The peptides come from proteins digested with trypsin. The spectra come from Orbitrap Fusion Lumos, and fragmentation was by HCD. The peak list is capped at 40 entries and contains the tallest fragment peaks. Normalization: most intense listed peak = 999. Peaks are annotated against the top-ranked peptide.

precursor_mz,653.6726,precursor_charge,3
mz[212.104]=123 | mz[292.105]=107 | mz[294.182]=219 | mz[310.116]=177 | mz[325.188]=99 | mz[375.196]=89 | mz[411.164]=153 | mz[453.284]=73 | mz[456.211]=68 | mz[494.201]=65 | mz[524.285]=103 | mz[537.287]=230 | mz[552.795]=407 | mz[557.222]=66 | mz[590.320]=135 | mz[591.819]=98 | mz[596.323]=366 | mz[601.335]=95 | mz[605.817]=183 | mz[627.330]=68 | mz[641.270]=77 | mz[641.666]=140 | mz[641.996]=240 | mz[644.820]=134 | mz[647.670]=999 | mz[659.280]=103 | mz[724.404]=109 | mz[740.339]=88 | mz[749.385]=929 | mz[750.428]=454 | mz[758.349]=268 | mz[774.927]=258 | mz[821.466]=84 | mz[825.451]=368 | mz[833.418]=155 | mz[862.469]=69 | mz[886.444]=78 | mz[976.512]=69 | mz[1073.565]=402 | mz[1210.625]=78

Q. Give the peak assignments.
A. {"p-H2O 3+": 647.670, "y7": 749.385, "y10": 1073.565, "y15 2+": 825.451, "y16 3+": 596.323, "b7": 758.349, "y14 2+": 774.927, "y10 2+": 537.287, "y2": 294.182, "b11 2+": 605.817, "b3": 310.116, "b16 2+": 833.418, "b4": 411.164, "internal PN": 212.104, "y13 2+": 724.404, "b3-H2O": 292.105, "b6": 659.280, "internal PNI": 325.188, "y11 2+": 601.335, "y7 2+": 375.196, "b7-H2O": 740.339, "b8": 886.444, "b11": 1210.625, "b6-H2O": 641.270, "internal KPNI": 453.284, "y8": 862.469, "y9": 976.512, "internal PATGE": 456.211, "b5-H2O": 494.201}

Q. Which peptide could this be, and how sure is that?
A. GDHTTFVKPNIPATGEFK [very high, 99%]